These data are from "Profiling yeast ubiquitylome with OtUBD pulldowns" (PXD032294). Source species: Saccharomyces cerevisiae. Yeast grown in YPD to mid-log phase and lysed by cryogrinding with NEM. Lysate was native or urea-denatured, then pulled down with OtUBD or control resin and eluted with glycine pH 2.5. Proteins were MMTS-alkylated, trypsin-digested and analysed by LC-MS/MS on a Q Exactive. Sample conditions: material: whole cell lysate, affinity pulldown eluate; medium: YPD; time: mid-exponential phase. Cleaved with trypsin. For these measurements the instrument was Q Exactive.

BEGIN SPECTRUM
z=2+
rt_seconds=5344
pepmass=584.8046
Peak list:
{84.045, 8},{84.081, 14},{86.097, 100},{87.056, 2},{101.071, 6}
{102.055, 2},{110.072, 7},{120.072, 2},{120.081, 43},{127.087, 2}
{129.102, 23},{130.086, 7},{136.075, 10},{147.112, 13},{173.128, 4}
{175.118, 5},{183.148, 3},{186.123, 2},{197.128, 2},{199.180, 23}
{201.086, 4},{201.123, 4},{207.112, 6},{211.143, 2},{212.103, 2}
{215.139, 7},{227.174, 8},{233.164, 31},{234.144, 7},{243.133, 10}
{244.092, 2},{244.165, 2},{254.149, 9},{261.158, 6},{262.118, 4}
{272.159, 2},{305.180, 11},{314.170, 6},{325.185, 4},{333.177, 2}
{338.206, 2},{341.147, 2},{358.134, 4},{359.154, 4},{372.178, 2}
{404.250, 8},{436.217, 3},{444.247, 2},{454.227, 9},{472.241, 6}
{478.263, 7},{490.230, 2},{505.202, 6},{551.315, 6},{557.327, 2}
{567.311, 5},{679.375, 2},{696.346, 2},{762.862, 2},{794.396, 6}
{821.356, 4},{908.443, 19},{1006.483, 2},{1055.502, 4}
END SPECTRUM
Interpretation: LFNDQFVASK
Assignment confidence: confident
Modifications: none
Formula: C54H81N13O16
Monoisotopic mass: 1167.5924 Da
Matched intensity: 65%
Bonds covered: 9 of 9
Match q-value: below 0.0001
Protein match: Vacuolar import and degradation protein 22 (VID22, Q05934)
Location: 876-885
Species: Saccharomyces cerevisiae
Assigned peaks: 84.045 immonium Q-NH3, 84.081 immonium K-NH3, 86.097 immonium L/I, 87.056 immonium N, 101.071 immonium Q, 120.081 immonium F, 129.102 y1-H2O, 130.086 y1-NH3, 147.112 y1, 233.164 a2, 234.144 y2, 244.092 int DQ, 261.158 b2, 262.118 int FN, 305.180 y3, 358.134 int NDQ, 404.250 y4, 490.230 b4, 505.202 int FNDQ, 551.315 y5, 679.375 y6, 794.396 y7, 908.443 y8, 1055.502 y9